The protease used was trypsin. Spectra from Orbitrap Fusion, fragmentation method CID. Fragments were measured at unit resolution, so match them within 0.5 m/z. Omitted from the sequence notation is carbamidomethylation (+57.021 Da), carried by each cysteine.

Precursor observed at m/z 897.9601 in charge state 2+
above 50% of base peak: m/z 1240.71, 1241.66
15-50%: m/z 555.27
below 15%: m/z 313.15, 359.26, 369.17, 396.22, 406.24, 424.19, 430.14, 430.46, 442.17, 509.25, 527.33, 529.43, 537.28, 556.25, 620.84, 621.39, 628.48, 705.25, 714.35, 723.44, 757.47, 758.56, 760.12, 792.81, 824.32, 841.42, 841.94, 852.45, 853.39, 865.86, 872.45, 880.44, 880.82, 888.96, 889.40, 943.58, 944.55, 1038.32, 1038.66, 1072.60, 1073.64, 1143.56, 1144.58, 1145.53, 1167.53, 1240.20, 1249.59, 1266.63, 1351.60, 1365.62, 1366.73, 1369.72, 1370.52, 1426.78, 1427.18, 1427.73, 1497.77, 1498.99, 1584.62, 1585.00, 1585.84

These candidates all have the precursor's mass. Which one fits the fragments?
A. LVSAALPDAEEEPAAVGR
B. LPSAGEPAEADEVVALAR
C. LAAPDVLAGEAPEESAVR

Choice B (LPSAGEPAEADEVVALAR). The b and y ion matches total 6 for A, 27 for B and 1 for C.

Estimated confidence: 99%
Ion assignments: y3 (359.26), y4 (430.46), a6 (527.33), y5 (529.43), b6-H2O (537.28), b6 (555.27), b6 13C (556.25), y12++ (620.84), y6 (628.48), b8 (723.44), y7 (757.47), y7 13C (758.56), y17++ (841.42), b9 (852.45), b9 13C (853.39), y8 (872.45), p-H2O++ (888.96), y9 (943.58), y9 13C (944.55), y10 (1072.60), y10 13C (1073.64), y11 (1143.56), y11 13C (1144.58), b12 (1167.53), y12 (1240.71), y12 13C (1241.66), b13 (1266.63), y13 (1369.72), y14 (1426.78), y15 (1497.77)